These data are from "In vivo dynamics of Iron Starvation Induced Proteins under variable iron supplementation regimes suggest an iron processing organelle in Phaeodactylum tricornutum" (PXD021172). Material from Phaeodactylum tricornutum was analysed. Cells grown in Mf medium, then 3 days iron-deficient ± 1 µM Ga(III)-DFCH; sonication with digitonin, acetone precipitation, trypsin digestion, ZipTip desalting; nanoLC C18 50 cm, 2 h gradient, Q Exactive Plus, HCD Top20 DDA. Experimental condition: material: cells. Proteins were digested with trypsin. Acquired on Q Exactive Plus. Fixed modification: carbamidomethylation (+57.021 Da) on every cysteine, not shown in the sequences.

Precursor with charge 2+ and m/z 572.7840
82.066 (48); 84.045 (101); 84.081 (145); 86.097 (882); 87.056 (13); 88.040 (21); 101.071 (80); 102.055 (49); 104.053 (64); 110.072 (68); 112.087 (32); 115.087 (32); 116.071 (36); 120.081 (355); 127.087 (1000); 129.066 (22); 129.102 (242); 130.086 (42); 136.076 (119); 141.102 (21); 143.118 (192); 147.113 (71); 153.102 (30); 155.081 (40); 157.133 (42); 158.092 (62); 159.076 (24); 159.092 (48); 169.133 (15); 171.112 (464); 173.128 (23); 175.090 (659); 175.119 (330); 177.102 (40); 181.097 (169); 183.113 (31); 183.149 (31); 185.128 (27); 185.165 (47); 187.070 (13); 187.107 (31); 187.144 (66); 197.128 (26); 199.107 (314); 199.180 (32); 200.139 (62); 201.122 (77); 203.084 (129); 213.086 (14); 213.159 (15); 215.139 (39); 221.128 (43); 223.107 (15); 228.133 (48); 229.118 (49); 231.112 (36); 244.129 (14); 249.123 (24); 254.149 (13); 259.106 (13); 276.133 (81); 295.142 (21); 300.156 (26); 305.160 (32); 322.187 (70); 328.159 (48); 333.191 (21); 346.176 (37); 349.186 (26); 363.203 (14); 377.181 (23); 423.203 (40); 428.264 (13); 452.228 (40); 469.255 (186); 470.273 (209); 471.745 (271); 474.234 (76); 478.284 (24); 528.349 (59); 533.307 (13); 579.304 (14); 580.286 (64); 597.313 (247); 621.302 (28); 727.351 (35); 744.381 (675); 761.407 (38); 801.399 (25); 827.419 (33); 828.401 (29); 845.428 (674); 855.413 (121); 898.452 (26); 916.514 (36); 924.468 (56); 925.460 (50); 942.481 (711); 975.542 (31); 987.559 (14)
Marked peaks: 175.119 y1; 322.187 y2; 469.255 y3; 597.313 y4; 744.381 y5; 845.428 y6; 942.481 y7; 471.745 y7^2+; 203.084 b2; 158.092 y1-NH3; 305.160 y2-NH3; 452.228 y3-NH3; 579.304 y4-H2O; 580.286 y4-NH3; 727.351 y5-NH3; 827.419 y6-H2O; 828.401 y6-NH3; 924.468 y7-H2O; 925.460 y7-NH3; 175.090 a2; 171.112 internal-PT-CO; 181.097 internal-PT-H2O; 199.107 internal-PT; 221.128 internal-TF-CO; 231.112 internal-TF-H2O; 249.123 internal-TF; 276.133 internal-FQ; 295.142 internal-FF; 346.176 internal-PTF; 377.181 internal-TFQ; 423.203 internal-FQF; 474.234 internal-PTFQ; 621.302 internal-PTFQF; 84.045 Q-NH3 immonium; 101.071 Q immonium; 104.053 M immonium; 112.087 R-NH3 immonium; 120.081 F immonium
Rank 1: AMPTFQFFR
Estimated confidence: high
Formula: C55H77N13O12S | Monoisotopic mass: 1143.5535 Da | Backbone bonds with an ion: 7 of 8 | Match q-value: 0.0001 | Protein match: Thioredoxin (Trx-h1, B7G0C9) | Stretches of unproven order: A1-M2